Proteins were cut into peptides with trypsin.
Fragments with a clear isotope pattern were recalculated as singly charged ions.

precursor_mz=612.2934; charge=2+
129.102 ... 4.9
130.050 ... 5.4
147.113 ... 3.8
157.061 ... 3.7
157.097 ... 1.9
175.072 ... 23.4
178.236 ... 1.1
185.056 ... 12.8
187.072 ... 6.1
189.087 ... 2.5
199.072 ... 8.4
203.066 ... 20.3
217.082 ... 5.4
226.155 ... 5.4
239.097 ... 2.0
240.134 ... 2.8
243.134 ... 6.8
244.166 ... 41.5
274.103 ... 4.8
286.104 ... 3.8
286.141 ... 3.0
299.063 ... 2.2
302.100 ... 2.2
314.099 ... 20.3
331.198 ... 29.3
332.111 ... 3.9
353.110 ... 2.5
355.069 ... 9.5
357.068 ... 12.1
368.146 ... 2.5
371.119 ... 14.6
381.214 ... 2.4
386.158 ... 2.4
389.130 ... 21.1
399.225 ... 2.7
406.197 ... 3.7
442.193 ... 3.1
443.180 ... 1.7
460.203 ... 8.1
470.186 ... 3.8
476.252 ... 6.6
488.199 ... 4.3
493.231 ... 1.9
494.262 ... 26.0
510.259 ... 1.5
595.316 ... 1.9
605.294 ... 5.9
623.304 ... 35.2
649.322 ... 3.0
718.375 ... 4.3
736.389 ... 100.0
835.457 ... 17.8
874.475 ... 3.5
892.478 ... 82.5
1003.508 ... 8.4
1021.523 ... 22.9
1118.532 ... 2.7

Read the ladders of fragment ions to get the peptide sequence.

The precursor at m/z 612.2934 with charge 2+ has a neutral mass of 1222.572 Da.

y ladder from the C-terminus, baseline water + proton = 19.018:
y1 147.113: +128.095 = K
y2 244.166: +97.053 = P
y3 331.198: +87.032 = S
y4 494.262: +163.064 = Y
y5 623.304: +129.042 = E
y6 736.389: +113.085 = L/I
y7 835.457: +99.068 = V
y8 892.478: +57.021 = G
y9 1021.523: +129.045 = E
Gap between the last y ion and the whole peptide (MH+): 202.06 = a gap consistent with D + S

b fragments, read from the N-terminus, starting with one proton (1.007):
b2 203.066: +202.059 = a gap consistent with A + M, or D + S
b3 332.111: +129.045 = E
b4 389.130: +57.019 = G
b5 488.199: +99.069 = V

That gives [202.059 Da]EGVLEYSPK; these steps do not settle the rest. I and L are not distinguished.

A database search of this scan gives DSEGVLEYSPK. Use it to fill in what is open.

202.059 = DS (calculated 202.059)
Total: 1222.572 Da calculated, 1222.572 Da from the precursor.

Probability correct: 0.99
Annotation: 736.389 [y6] | 892.478 [y8] | 244.166 [y2] | 623.304 [y5] | 331.198 [y3] | 494.262 [y4] | 175.072 [a2] | 1021.523 [y9] | 389.130 [b4] | 203.066 [b2] | 314.099 [b3-H2O] | 835.457 [y7] | 371.119 [b4-H2O] | 185.056 [b2-H2O] | 199.072 [int SE-H2O] | 1003.508 [y9-H2O] | 460.203 [a5] | 243.134 [int LE] | 476.252 [y4-H2O] | 187.072 [int EG] | 605.294 [y5-H2O] | 226.155 [y2-H2O] | 217.082 [int SE] | 129.102 [y1-H2O] | 274.103 [int SEG] | 488.199 [b5] | 718.375 [y6-H2O] | 332.111 [b3] | 147.113 [y1] | 470.186 [b5-H2O] | 406.197 [int LEY] | 874.475 [y8-H2O] | 286.141 [int EGV] | 399.225 [int EGVL] | 189.087 [int SE-CO] | 157.097 [int GV] | 493.231 [int LEYS]